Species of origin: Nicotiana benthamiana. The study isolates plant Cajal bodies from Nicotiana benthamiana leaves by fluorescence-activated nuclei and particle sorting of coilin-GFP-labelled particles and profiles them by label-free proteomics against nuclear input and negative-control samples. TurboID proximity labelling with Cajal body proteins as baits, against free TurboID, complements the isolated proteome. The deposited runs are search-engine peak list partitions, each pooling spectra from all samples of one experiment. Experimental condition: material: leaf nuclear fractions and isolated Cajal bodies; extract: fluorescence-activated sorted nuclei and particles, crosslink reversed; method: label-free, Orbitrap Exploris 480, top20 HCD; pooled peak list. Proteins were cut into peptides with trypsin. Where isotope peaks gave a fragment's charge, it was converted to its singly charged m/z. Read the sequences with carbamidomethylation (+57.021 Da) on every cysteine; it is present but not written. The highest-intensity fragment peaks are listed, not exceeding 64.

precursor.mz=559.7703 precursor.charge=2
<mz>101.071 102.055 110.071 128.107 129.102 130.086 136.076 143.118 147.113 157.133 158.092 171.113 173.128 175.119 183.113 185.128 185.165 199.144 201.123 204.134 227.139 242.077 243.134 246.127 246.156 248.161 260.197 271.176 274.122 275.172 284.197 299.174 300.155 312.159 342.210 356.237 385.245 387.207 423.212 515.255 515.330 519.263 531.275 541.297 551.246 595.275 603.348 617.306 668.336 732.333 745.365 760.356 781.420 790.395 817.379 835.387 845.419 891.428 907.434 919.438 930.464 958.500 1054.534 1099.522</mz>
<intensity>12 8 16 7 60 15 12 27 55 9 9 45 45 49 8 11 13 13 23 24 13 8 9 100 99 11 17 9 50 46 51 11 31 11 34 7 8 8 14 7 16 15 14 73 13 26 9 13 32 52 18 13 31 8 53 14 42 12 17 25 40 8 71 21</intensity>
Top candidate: CILHTEM[Oxidation]AK
Chance of being right: 0.99
Modifications: oxidation on M7 | Share of listed intensity explained: 34% | Bond coverage: 5 of 8 | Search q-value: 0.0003 | Neutral mass: 1117.526 Da | Residues the ladder does not order: T5-A8
What each peak is:
| m/z | ion |
|---|---|
| 102.055 | immonium E |
| 110.071 | immonium H |
| 129.102 | y1-H2O |
| 130.086 | y1-NH3 |
| 147.113 | y1 |
| 201.123 | y2-NH3 |
| 246.127 | a2 |
| 274.122 | b2 |
| 387.207 | b3 |
| 423.212 | y7++ |
| 531.275 | y5-CH4SO |
| 595.275 | y5 |
| 668.336 | y6-CH4SO |
| 732.333 | y6 |
| 781.420 | y7-CH4SO |
| 845.419 | y7 |
| 958.500 | y8 |